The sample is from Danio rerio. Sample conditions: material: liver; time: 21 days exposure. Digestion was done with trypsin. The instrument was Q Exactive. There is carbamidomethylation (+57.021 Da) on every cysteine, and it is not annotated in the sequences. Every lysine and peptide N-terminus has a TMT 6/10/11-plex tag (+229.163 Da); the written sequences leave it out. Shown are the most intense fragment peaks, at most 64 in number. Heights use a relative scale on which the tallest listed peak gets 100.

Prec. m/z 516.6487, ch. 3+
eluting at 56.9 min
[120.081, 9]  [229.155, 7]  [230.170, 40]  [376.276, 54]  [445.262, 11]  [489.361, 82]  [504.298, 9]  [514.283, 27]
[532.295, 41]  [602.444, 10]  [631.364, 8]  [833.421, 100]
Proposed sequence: SGASVSDLILK (confidence 99%)
Modifications: only the fixed ones
Molecular formula: C63[13C]8H124N14[15N]2O21
Calculated mass: 1546.9336 Da
Mass error: -6.0 ppm
Matched intensity: 96%
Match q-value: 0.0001
Protein: Histone H1/H5 family protein (si:ch211-103n10.5, A0AB13A3U5)
Location: 25-35
Species: Danio rerio
Peak annotations: y1 376.276 | y2 489.361 | y3 602.444 | b3 445.262 | b4 532.295 | b5 631.364 | b7 833.421 | b4-H2O 514.283 | a4 504.298 | whole tag 230.170